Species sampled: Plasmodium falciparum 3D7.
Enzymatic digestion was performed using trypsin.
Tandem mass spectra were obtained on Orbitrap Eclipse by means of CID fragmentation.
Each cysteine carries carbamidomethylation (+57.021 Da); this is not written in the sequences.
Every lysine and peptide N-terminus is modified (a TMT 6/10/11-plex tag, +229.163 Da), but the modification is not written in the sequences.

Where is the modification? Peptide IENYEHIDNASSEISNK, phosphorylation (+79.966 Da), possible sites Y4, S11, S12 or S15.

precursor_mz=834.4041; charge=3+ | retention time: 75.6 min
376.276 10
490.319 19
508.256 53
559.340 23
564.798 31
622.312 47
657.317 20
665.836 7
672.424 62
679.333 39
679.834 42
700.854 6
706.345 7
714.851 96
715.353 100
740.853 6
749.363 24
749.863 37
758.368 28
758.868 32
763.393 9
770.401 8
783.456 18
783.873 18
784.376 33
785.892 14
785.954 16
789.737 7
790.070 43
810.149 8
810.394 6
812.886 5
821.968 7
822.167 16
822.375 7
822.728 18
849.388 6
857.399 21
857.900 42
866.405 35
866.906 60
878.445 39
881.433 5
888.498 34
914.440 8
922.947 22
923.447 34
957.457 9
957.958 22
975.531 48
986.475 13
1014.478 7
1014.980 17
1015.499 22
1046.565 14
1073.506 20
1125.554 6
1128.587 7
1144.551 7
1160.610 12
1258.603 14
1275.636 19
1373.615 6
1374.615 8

The answer is S15, corresponding to IENYEHIDNASSEIS(+79.97)NK. A fit to y3 at 657.317, b13++ at 866.405 and b14++ at 922.947 is obtained with S15 and not with S12. Agreement with b11++ at 758.368, b13++ at 866.405 and b14++ at 922.947 is found for S15 but not for S11. A modification at S15 accounts for b6++ at 508.256, b8++ at 622.312 and b10++ at 714.851, whereas one at Y4 does not.

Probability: 99%
Fragment annotation:
376.28: y1
490.32: y2
657.32: y3
770.40: y4
986.48: y6
1073.51: y7
1144.55: y8
1373.62: y10
878.45: b5
1015.50: b6
508.26: b6++
1128.59: b7
564.80: b7++
622.31: b8++
679.33: b9++
714.85: b10++
758.37: b11++
866.41: b13++
922.95: b14++
559.34: y3-H3PO4
672.42: y4-H3PO4
881.43: y5-H2O
888.50: y6-H3PO4
975.53: y7-H3PO4
1046.57: y8-H3PO4
1160.61: y9-H3PO4
1275.64: y10-H3PO4
763.39: y12-H3PO4++
706.35: b10-NH3++
749.36: b11-H2O++
857.40: b13-H2O++
857.90: b13-NH3++
914.44: b14-NH3++
957.46: b15-H3PO4++
1014.48: b16-H3PO4++
679.83: b9++ isotope
715.35: b10++ isotope
749.86: b11-H2O++ isotope
758.87: b11++ isotope
866.91: b13++ isotope
923.45: b14++ isotope
1374.62: y10 isotope